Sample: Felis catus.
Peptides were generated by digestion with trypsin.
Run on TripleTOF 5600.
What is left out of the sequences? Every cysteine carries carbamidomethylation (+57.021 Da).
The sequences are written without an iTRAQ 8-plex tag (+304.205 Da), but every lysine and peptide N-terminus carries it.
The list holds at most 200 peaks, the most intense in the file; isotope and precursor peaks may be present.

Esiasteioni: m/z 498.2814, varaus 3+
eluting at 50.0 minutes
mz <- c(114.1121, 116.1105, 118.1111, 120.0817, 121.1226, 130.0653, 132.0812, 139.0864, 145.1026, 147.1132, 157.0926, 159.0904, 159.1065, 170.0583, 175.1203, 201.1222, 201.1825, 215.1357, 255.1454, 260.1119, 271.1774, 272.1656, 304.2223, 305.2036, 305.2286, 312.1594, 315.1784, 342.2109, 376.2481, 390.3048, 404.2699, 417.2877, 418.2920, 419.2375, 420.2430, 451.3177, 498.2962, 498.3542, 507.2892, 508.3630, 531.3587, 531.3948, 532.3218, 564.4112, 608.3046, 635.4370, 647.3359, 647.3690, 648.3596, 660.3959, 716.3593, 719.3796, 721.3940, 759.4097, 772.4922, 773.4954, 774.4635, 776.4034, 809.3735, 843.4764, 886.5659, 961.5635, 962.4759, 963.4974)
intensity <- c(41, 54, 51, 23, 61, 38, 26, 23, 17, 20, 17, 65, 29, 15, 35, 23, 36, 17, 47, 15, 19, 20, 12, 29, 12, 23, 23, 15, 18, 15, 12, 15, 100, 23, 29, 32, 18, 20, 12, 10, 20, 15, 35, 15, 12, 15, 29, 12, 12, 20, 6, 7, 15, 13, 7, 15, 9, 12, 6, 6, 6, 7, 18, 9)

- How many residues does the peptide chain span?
  A total of 9 residues.

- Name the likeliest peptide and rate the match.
  IIWEDIFPR (confident)

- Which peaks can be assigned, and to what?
  b1 (418.2920) | imm(W) (159.0904) | tag reporter (121.1226) | tag reporter (116.1105) | tag reporter (118.1111) | y2-NH3 (255.1454) | tag reporter (114.1121) | y1 (175.1203) | y4 (532.3218) | y5-H2O 2+ (315.1784) | y3 (419.2375) | y7 (962.4759) | a1 (390.3048) | y6 (776.4034)

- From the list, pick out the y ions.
  y1, y3, y4, y6 and y7.

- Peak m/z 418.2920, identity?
  Ion b1 is the peak at m/z 418.2920: the first residue (I), charge 1+.